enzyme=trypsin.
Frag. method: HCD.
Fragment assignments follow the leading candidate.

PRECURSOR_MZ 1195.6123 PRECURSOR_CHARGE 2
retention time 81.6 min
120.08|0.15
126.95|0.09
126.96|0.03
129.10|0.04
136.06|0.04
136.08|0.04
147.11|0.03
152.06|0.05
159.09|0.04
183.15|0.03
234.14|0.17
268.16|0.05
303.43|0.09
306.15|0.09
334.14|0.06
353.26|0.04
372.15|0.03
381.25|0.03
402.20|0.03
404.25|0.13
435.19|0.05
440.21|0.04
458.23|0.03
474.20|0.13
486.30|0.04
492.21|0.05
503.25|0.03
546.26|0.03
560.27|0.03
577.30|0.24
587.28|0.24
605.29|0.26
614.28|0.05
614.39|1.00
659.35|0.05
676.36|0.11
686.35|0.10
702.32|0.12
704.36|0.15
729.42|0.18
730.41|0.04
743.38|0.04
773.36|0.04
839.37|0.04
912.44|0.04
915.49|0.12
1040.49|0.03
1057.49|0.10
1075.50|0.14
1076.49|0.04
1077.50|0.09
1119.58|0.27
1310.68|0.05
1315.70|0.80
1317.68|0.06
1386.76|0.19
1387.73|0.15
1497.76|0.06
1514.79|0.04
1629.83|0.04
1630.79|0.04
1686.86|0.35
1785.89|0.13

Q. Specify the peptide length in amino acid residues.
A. It contains 23 residues.

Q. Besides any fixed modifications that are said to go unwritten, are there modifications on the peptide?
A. Negative.

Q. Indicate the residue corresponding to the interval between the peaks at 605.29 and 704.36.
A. The distance between the peaks is 99.07, which fits the residue mass of valine (V), 99.07.

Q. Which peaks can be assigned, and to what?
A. y1+ +K at 147.11, y2+ +S at 234.14, y4+ +GL at 404.25, y6+ +PL at 614.39, y7+ +D at 729.42, y8+ +W at 915.49, y10+ +GF at 1119.58, y12+ +PV at 1315.70, y13+ +A at 1386.76, y14+ +Q at 1514.79, y15+ +D at 1629.83, y16+ +G at 1686.86, y17+ +V at 1785.89, b3+ +TGF at 306.15, b4+ +E at 435.19, b5+ +G at 492.21, b6+ +L at 605.29, b7+ +V at 704.36, b11+ at 1075.50, y1-H2O+ at 129.10, y14-NH3+ at 1497.76, b5-H2O+ at 474.20, b6-H2O+ at 587.28, b7-H2O+ at 686.35, b8-H2O+ at 743.38, b11-H2O+ at 1057.49, a6+ at 577.30, a7+ at 676.36, APV internal at 268.16, GFE internal at 334.14, GDQA internal at 372.15, PVGFWD internal at 702.32, immonium F at 120.08, immonium W at 159.09

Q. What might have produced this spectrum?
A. TGFEGLVGDQAPVGFWDPLGLSK [high]

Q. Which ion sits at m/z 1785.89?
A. The signal at m/z 1785.89 corresponds to y17+, namely the last 17 residues (VGDQAPVGFWDPLGLSK), charge 1+.

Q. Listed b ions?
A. b3, b4, b5, b6, b7 and b11.